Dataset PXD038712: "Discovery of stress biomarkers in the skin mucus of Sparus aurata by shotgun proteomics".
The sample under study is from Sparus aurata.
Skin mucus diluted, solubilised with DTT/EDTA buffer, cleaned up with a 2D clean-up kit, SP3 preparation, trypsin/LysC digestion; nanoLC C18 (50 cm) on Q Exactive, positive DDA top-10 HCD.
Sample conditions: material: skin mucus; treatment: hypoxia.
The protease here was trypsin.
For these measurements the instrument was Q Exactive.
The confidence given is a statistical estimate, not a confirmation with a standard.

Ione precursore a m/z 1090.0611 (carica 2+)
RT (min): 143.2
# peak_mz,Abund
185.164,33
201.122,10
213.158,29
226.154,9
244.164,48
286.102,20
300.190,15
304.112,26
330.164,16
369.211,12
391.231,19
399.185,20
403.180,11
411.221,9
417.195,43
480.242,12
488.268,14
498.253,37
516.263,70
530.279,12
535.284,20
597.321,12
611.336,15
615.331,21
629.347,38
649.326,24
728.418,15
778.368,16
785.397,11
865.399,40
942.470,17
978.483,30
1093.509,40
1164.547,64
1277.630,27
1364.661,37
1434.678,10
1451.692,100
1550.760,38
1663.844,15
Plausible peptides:
  VISSELVSSLADLSENGSFPK | almost certain, 99%
Modifications: none | Elemental formula: C95H155N23O35 | Precursor error: +0.9 ppm | Bonds covered: 16 of 20 | Protein match: Plakophilin 1 (PKP1, A0A671YI06) | Residues: 659-679 | Observed mass: 2178.108 Da | Residues whose order the peaks leave open: V1-I2, S4-E5, G17-S18, P20-K21
Fragment assignments: 185.164: a2 | 201.122: internal-IS | 213.158: b2 | 226.154: y2-H2O | 244.164: y2 | 286.102: internal-SSE-H2O | 300.190: b3 | 304.112: internal-SSE | 330.164: internal-SEL | 369.211: b4-H2O | 391.231: y3 | 417.195: internal-ISSE | 488.268: a5 | 498.253: b5-H2O | 516.263: b5 | 535.284: y5 | 611.336: b6-H2O | 629.347: b6 | 649.326: y6 | 728.418: b7 | 778.368: y7 | 865.399: y8 | 978.483: y9 | 1093.509: y10 | 1164.547: y11 | 1277.630: y12 | 1364.661: y13 | 1434.678: y14-NH3 | 1451.692: y14 | 1550.760: y15 | 1663.844: y16